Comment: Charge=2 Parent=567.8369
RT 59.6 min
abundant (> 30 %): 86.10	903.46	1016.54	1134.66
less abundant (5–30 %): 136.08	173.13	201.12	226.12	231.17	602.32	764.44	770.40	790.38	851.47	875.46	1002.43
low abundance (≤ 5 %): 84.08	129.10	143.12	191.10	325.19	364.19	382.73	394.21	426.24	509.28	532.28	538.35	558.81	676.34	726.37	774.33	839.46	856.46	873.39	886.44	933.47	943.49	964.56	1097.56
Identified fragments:
538.35: y4
764.44: y6 +PE
382.73: y6++
851.47: y7 +S
426.24: y7++
964.56: y8 +I
143.12: a2
1134.66: parent
86.10: imm(L/I)
Call: GLISPELRHL - fairly confident, 90%
PTMs: none | Intensity explained: 42% | Bond coverage: 4 of 9 | Residues whose order the peaks leave open: G1-L2, P5-E6, L7-L10
Further peaks fit a co-eluting peptide: SIYPAPQVSTA, 2+, precursor 567.30. Ions: y2 191.10, b2 201.12, b3 364.19, b5 532.28, y6 602.32, y8 770.40, b8 856.46, y9 933.47, b9 943.49

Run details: The sample material stems from Homo sapiens. Conditions of this sample: run type: fraction series; strain: SK-N-MC expressing HLA-A*02:01; material: cells; health: Ewing sarcoma; treatment: untreated; extract: HLA class I peptides (bb7.2 immunoprecipitation); fraction: 4. Digestion enzyme: none used. Spectra were acquired on Orbitrap Fusion.